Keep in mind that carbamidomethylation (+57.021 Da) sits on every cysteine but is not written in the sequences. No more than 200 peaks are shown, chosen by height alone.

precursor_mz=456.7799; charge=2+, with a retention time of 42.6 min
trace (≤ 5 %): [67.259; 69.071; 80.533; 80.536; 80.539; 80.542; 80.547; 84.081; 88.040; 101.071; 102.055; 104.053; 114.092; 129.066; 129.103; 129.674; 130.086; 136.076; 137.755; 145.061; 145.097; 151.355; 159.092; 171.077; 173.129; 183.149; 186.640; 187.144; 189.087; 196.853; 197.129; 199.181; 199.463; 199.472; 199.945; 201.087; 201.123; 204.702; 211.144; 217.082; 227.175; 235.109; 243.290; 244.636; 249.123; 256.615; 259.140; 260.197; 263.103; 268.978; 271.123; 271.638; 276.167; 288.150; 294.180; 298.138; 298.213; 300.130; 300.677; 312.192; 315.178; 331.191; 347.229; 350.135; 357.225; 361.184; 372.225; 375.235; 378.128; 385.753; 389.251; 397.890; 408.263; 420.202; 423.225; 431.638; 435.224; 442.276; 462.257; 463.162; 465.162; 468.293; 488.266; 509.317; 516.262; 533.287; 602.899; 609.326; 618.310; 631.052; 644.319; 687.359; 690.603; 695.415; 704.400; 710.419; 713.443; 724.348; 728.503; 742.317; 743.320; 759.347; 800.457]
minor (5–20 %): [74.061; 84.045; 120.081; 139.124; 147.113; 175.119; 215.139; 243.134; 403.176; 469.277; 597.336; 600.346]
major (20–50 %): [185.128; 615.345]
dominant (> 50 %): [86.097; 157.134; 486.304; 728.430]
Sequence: AILEPLTR, 0.99
Theoretical neutral mass: 911.5440 Da; Bonds covered: 6 of 7; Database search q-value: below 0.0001; Observed mass: 911.545 Da; Order not shown by the fragments: A1-I2
Peak identities: y1 (175.119), y2 (276.167), y3 (389.251), y4 (486.304), y5 (615.345), y6 (728.430), b2 (185.128), b3 (298.213), y2-NH3 (259.140), y3-NH3 (372.225), y4-H2O (468.293), y4-NH3 (469.277), y5-H2O (597.336), y6-H2O (710.419), a2 (157.134), internal PL-CO (183.149), internal LT-CO (187.144), internal LT-H2O (197.129), internal IL-CO (199.181), internal PL (211.144), internal LT (215.139), internal IL (227.175), internal LE (243.134), internal PLT-H2O (294.180), internal PLT (312.192), imm(T) (74.061), imm(E-H2O) (84.045), imm(L/I) (86.097), imm(E) (102.055)
Further peaks fit a co-eluting peptide: MRDIQDFDSLK, charge 3, m/z 456.56; its peaks: y1 (147.113), y2 (260.197), b2 (288.150), y3 (347.229), b3 (403.176), y4 (462.257), b4 (516.262), y5 (609.326), b5 (644.319), y6 (724.348), b6 (759.347)

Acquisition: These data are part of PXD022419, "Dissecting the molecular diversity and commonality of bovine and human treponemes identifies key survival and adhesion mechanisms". Experimental condition: organism: Treponema phagedenis; material: cell pellet. Digestion protease: trypsin. Spectrometer: Q Exactive.